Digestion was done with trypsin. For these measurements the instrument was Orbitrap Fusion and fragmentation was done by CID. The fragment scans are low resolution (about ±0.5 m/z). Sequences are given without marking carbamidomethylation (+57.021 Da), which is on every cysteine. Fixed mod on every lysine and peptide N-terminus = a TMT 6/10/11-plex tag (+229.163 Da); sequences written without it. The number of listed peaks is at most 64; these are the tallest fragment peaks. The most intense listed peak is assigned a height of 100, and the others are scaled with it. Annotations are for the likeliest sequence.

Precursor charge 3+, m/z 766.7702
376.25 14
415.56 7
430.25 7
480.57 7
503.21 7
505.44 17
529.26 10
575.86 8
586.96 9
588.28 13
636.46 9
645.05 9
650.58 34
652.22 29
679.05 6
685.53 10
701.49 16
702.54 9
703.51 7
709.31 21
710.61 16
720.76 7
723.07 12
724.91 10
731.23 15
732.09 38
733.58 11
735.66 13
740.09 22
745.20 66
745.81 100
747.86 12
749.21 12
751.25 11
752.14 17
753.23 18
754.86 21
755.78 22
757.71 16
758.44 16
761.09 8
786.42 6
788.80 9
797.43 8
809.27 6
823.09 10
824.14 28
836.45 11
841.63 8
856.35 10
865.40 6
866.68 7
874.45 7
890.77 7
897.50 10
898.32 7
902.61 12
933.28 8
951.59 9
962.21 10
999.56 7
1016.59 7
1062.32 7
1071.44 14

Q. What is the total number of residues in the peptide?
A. It contains 14 residues.

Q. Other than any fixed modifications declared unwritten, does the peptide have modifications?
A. The answer is yes: oxidation on M12.

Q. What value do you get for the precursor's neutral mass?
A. With 1.00728 as the proton mass, (m/z − 1.00728) × 3 = 2297.289 Da.

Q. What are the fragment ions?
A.
| m/z | ion |
|---|---|
| 376.25 | y1 +K |
| 505.44 | y2 +E |
| 652.22 | y3 +M[Oxidation] |
| 836.45 | y5 +AL |
| 999.56 | y6 +Y |
| 856.35 | y13++ |
| 902.61 | b4 |
| 650.58 | b8++ |
| 732.09 | b9++ +Y |
| 824.14 | b11++ +AL |
| 897.50 | b12++ +M[Oxidation] |
| 962.21 | b13++ +E |
| 685.53 | b2-NH3 |
| 723.07 | b9-H2O++ |

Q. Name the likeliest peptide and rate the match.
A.
#1 KDLSTPAQYALM[Oxidation]EK - 0.99

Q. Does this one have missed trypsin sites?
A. The peptide has 1, after K1.

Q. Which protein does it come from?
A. Ras-related protein Rab-34 (RAB34, Q9BZG1), residues 168 to 181.